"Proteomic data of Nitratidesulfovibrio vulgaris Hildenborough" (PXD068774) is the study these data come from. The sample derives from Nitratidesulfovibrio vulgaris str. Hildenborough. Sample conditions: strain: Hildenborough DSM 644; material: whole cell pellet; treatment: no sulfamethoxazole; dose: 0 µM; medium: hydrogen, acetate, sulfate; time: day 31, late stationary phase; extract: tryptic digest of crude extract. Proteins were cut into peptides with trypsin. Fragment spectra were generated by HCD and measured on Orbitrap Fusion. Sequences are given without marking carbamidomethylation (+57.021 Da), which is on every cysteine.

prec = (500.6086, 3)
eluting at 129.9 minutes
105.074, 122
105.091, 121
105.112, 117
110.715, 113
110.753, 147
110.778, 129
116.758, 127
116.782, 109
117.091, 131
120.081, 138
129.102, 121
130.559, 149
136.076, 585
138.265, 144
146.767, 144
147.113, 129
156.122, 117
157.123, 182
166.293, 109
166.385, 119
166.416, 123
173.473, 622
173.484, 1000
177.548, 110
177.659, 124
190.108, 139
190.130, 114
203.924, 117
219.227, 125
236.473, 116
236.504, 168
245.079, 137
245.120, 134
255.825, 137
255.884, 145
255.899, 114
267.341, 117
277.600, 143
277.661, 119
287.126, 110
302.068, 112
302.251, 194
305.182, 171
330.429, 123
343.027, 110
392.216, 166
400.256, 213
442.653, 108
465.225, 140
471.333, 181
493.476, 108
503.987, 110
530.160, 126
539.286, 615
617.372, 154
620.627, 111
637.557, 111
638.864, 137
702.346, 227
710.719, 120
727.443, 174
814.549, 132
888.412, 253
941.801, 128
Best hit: KTGLVLDAYFSGTK
Reliability: 99%
Formula: C69H110N16O21 | Error: +0.5 ppm | Share of listed intensity explained: 25% | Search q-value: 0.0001 | Protein match: Glycerol kinase (glpK, Q726H4) | Protein's organism: Nitratidesulfovibrio vulgaris | Precursor neutral mass: 1498.804 Da | Order taken from the database: K1-L4, V5-L6, G12-T13
Annotated peaks: 120.081 [imm(F)], 129.102 [y1-H2O], 136.076 [imm(Y)], 147.113 [y1], 305.182 [y3], 392.216 [y4], 400.256 [b4], 539.286 [y5], 702.346 [y6], 727.443 [b7], 888.412 [y8]